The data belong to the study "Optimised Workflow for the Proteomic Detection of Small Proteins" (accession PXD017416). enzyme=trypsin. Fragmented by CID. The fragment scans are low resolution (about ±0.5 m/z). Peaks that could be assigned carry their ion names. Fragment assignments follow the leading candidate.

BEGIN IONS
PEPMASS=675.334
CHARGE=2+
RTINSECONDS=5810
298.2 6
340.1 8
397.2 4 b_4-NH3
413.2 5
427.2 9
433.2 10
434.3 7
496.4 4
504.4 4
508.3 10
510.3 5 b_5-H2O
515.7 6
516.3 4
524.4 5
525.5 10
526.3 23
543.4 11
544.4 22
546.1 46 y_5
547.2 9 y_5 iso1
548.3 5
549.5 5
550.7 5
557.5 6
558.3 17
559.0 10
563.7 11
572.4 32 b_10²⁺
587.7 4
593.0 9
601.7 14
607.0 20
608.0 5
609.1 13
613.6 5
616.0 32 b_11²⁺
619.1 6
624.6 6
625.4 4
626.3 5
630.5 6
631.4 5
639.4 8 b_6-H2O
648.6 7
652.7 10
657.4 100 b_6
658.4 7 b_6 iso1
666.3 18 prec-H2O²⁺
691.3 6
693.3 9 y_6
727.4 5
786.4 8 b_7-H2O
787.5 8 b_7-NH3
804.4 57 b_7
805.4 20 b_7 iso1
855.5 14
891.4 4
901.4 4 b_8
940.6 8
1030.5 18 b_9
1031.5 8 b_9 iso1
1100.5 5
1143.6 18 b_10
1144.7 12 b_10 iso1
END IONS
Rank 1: LDGKNEFPEIST
Posterior probability: 0.99
Close rivals: -
Mods: none; Theoretical neutral mass: 1348.6511 Da; Explained intensity: 54%; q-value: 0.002; Termini: one end was not made by the enzyme